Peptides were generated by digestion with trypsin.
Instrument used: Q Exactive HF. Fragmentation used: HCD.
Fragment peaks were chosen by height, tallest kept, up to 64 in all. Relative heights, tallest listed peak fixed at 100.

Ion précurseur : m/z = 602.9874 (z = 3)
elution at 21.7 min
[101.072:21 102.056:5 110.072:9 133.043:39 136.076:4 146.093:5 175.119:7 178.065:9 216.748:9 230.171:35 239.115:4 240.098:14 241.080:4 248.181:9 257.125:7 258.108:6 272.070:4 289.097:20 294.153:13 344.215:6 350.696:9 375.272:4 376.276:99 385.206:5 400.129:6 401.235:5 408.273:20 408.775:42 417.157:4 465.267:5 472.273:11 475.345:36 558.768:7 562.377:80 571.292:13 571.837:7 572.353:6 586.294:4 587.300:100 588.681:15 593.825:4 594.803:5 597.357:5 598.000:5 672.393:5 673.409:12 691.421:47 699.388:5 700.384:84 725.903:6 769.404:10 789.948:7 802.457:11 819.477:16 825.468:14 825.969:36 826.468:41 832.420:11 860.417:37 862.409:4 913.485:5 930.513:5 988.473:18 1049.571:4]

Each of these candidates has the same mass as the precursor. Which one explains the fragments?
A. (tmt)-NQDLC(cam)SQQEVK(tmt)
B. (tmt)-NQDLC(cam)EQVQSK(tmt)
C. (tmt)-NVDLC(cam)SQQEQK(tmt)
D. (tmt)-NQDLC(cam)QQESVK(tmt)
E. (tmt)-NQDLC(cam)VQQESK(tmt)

Select D ((tmt)-NQDLC(cam)QQESVK(tmt)).

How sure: 99%
Peak assignments:
mz,ion
587.300,b3
376.276,y1
700.384,b4
562.377,y3
691.421,y4
133.043,imm. C(cam)
860.417,b5
475.345,y2
230.171,tag ion
101.072,imm. Q
289.097,int(C(cam)Q)
988.473,b6
819.477,y5
240.098,int(QE-H2O)
673.409,y4-H2O
832.420,a5
802.457,y5-NH3
472.273,b2
257.125,int(QQ)
344.215,b1
258.108,int(QE)
465.267,y6-H2O(2+)
672.393,a4
930.513,y6-NH3
102.056,imm. E
401.235,y5-H2O(2+)
417.157,int(C(cam)QQ)